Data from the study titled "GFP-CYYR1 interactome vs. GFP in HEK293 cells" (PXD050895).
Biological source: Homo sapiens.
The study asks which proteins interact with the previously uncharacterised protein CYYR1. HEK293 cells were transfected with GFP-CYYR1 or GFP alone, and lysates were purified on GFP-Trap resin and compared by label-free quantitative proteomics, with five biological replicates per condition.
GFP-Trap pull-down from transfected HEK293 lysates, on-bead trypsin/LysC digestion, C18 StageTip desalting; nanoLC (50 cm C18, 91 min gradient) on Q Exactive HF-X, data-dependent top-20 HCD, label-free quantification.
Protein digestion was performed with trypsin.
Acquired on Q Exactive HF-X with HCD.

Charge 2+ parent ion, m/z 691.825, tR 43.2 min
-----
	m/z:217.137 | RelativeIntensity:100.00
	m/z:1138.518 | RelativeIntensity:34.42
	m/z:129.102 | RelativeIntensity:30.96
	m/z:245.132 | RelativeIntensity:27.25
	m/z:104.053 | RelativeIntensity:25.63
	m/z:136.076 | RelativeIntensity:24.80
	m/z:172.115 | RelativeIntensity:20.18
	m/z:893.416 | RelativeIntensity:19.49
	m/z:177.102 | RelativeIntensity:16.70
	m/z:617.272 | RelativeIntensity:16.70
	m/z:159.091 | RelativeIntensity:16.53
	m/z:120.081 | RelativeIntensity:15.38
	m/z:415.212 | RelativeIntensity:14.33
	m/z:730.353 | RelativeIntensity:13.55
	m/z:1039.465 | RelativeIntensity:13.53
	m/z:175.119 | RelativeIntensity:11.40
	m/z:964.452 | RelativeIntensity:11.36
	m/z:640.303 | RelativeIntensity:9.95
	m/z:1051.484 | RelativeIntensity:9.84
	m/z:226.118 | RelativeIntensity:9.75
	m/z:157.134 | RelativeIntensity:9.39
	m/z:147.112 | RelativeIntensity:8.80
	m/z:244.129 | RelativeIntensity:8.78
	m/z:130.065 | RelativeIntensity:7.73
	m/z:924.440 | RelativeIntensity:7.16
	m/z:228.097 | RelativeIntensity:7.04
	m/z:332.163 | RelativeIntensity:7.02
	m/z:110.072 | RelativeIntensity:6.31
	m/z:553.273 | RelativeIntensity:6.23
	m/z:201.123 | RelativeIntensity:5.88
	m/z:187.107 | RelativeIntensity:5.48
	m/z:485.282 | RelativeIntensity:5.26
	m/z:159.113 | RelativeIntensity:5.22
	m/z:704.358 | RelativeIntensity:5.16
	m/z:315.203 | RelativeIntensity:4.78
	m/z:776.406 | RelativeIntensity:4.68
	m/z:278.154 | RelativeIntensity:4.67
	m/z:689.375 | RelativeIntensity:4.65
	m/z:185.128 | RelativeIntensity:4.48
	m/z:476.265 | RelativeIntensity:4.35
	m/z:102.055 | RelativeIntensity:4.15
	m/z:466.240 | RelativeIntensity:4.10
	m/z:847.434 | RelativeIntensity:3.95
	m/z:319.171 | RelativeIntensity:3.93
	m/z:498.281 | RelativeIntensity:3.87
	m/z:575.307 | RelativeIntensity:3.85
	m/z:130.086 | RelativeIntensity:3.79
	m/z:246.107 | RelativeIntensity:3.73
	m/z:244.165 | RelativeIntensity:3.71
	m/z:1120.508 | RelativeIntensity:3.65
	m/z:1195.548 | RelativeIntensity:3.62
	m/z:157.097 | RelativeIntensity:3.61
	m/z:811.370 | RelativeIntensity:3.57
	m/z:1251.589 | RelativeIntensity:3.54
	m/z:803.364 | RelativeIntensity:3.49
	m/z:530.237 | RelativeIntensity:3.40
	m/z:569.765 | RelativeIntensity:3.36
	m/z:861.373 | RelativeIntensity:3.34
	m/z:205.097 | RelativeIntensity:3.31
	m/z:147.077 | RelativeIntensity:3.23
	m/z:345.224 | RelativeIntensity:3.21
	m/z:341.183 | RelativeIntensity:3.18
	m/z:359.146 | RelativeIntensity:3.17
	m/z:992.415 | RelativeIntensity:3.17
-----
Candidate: MLSSAYISDHMK - confident, 99%
Modified residues: none
Formula: C59H95N15O19S2
Theoretical neutral mass: 1381.6370 Da
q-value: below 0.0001
Residues whose order the peaks leave open: none
Peak annotations:
ion	m/z
y1	147.112
y2	278.154
y3	415.212
y4	530.237
y5	617.272
y6	730.353
y7	893.416
y8	964.452
y9	1051.484
y10	1138.518
y10++	569.765
y11	1251.589
b2	245.132
b3	332.163
y1-H2O	129.102
y1-NH3	130.086
y10-H2O	1120.508
a2	217.137
internal LS	201.123
internal SSA-H2O	228.097
internal SSA	246.107
Imm-M	104.053
Imm-H	110.072
Imm-Y	136.076